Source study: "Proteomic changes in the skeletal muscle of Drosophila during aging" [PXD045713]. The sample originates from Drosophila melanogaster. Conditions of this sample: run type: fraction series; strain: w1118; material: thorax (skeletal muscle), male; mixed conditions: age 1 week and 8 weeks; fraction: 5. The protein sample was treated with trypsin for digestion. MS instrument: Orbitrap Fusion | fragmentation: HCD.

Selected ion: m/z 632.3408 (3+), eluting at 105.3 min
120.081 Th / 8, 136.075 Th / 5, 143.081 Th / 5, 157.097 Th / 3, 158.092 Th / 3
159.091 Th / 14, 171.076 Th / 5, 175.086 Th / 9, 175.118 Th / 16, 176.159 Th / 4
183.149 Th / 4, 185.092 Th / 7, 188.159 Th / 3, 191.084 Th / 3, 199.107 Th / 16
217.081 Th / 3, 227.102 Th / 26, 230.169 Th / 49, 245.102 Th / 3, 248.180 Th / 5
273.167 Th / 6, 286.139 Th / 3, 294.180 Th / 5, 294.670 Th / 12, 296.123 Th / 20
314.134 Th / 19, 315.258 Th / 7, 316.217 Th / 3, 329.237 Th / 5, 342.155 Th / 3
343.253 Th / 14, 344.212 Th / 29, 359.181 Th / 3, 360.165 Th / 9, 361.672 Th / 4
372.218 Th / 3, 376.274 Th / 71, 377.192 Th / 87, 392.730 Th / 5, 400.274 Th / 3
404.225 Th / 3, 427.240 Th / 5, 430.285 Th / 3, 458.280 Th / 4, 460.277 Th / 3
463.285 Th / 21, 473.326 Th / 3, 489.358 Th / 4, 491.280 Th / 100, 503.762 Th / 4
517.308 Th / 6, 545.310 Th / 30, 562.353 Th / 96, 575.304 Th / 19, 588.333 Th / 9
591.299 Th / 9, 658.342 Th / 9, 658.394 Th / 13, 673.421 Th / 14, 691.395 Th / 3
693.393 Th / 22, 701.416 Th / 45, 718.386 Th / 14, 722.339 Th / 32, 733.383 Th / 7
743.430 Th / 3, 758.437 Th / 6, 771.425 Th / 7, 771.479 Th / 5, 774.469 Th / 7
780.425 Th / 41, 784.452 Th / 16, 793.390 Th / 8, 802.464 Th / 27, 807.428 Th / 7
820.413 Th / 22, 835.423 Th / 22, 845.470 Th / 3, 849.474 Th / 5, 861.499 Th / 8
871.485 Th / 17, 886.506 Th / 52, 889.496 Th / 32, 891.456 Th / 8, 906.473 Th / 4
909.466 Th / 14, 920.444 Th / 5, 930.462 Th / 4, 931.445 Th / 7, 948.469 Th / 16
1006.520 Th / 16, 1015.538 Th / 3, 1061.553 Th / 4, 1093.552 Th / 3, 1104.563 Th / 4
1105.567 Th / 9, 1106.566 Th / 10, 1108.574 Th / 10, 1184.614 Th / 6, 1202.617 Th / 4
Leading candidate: (tmt)-NFPLTSPESMWK(tmt), 99%
Modifications: a TMT 6/10/11-plex tag on the N-terminus and a TMT 6/10/11-plex tag on K12; Elemental formula: C82[13C]8H137N17[15N]2O23S; Precursor mass error: -3.1 ppm; Explained intensity: 56%; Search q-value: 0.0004; Residues whose order the peaks leave open: none
Interpreted peaks: 120.08 [imm. F], 157.10 [int SP-28], 159.09 [imm. W], 185.09 [int SP], 199.11 [int PE-28], 217.08 [int ES], 227.10 [int PE], 230.17 [cleaved tag], 273.17 [y2-17^2+], 286.14 [int TSP], 296.12 [int SPE-18], 314.13 [int SPE], 316.22 [a1], 344.21 [b1], 376.27 [y1], 463.29 [a2], 491.28 [b2], 503.76 [y6^2+], 562.35 [y2], 588.33 [b3], 673.42 [a4], 693.39 [y3], 701.42 [b4], 774.47 [a5], 780.43 [y4], 784.45 [b5-18], 802.46 [b5], 861.50 [a6], 871.49 [b6-18], 889.50 [b6], 891.46 [y5-18], 909.47 [y5], 1006.52 [y6], 1093.55 [y7], 1184.61 [b9-18], 1202.62 [b9]